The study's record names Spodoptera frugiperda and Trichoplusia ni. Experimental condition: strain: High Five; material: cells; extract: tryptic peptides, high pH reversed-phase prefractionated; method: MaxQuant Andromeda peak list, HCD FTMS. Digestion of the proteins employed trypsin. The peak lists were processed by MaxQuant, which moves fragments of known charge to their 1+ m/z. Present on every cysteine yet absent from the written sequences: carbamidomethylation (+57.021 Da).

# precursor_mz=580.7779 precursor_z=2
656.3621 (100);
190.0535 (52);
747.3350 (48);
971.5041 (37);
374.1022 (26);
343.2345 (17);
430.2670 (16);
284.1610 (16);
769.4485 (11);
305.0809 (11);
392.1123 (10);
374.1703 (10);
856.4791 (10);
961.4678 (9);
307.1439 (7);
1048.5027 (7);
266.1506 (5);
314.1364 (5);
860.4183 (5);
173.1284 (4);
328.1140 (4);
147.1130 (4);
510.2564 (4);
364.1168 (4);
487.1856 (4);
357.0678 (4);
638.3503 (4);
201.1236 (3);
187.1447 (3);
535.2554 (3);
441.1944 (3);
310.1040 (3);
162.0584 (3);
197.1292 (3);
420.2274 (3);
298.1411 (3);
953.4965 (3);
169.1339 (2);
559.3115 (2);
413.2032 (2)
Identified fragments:
147.1130,y1+ +K
343.2345,y3+ +PV
430.2670,y4+ +S
559.3115,y5+ +E
656.3621,y6+ +P
769.4485,y7+ +I
856.4791,y8+ +S
971.5041,y9+ +D
190.0535,b1+ +(ac)-M(ox)
305.0809,b2+ +D
392.1123,b3+ +S
638.3503,y6-H2O+
420.2274,y8-NH3++
953.4965,y9-H2O+
328.1140,b3-CH4SO+
374.1022,b3-H2O+
487.1856,b4-H2O+
162.0584,a1+
364.1168,a3+
169.1339,int(PV-CO)
173.1284,int(SI-CO)
197.1292,int(PV)
201.1236,int(SI)
266.1506,int(SPV-H2O)
284.1610,int(SPV)
314.1364,int(PES)
413.2032,int(DSIP)
510.2564,int(PESPV)
Peptide candidates: {"(ac)-M(ox)DSIPESPVK": 0.99}
Theoretical neutral mass: 1159.5431 Da
Precursor error: -1.6 ppm
Source protein: GTP-binding protein 1 (LOC113504522, A0A7E5WPH0)
Position in protein: 1-10
Precursor neutral mass: 1159.541 Da
Residues the ladder does not order: P8-V9